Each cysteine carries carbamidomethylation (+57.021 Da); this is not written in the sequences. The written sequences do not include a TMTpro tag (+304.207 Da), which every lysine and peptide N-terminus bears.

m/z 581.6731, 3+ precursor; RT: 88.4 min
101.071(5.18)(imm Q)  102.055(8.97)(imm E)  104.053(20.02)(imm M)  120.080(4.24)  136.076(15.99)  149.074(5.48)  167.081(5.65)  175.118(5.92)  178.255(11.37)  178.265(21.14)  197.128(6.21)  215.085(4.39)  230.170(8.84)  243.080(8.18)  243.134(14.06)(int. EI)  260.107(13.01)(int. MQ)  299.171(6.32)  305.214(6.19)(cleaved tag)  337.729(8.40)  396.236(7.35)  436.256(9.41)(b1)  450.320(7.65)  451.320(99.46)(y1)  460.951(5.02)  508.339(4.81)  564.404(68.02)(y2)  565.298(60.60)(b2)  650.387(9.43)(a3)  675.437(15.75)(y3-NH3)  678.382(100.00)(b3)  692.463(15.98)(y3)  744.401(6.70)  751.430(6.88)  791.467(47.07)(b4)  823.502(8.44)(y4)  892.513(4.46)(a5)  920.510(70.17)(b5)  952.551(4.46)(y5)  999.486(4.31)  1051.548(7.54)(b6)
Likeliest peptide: MEILEMQLK (almost certain)
Mods: only the fixed ones; Elemental formula: C65[13C]14H137N13[15N]4O21S2; Calculated mass: 1741.9967 Da; Explained intensity: 79%; Protein: Tropomyosin alpha-4 chain (Tpm4, Q6IRU2); Neutral mass: 1741.997 Da

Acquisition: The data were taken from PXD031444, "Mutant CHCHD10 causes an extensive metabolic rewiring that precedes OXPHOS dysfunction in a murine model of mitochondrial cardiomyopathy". The analysed material came from Mus musculus. Sample conditions: material: heart. The digestion used trypsin. Spectra were acquired by HCD fragmentation; the instrument was Orbitrap Fusion Lumos.